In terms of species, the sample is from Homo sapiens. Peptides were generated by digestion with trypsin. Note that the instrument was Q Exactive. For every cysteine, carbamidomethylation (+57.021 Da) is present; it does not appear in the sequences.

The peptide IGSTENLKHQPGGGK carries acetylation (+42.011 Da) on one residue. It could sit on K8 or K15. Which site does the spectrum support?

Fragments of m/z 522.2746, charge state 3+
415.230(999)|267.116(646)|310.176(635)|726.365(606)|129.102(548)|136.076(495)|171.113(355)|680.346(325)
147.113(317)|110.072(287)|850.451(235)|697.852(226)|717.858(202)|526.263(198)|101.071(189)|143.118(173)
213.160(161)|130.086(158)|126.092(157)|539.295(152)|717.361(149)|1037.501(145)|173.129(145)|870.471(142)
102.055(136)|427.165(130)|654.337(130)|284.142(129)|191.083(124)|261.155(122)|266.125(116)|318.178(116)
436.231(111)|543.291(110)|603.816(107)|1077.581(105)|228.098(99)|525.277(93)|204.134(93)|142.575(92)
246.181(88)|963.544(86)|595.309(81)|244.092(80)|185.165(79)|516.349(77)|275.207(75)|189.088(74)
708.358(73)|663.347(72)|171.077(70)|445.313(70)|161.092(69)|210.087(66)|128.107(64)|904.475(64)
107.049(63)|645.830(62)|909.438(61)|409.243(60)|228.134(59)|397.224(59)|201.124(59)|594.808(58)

The evidence from y1+ at 147.113, y3+ at 261.155 and y5+ at 415.230 fits K8 and not K15. The modified residue is K8: IGSTENLK[Acetyl]HQPGGGK.

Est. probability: 0.90
Interpreted peaks: y1+ = 147.113 | y2+ = 204.134 | y3+ = 261.155 | y4+ = 318.178 | y5+ = 415.230 | y6+ = 543.291 | y7+ = 680.346 | y8+ = 850.451 | y9+ = 963.544 | y10+ = 1077.581 | y10++ = 539.295 | y11++ = 603.816 | y12++ = 654.337 | y13++ = 697.852 | y14++ = 726.365 | b2+ = 171.113 | y1-H2O+ = 129.102 | y1-NH3+ = 130.086 | y6-NH3+ = 526.263 | y11-H2O++ = 594.808 | y11-NH3++ = 595.309 | y12-NH3++ = 645.830 | y14-H2O++ = 717.361 | y14-NH3++ = 717.858 | a2+ = 143.118 | ST-CO internal = 161.092 | ST-H2O internal = 171.077 | ST internal = 189.088 | NL internal = 228.134 | EN internal = 244.092 | HQ internal = 266.125 | K[Acetyl]HQ internal = 436.231 | imm(Q) = 101.071 | imm(E) = 102.055 | imm(H) = 110.072 | imm(K(ac)-NH3) = 126.092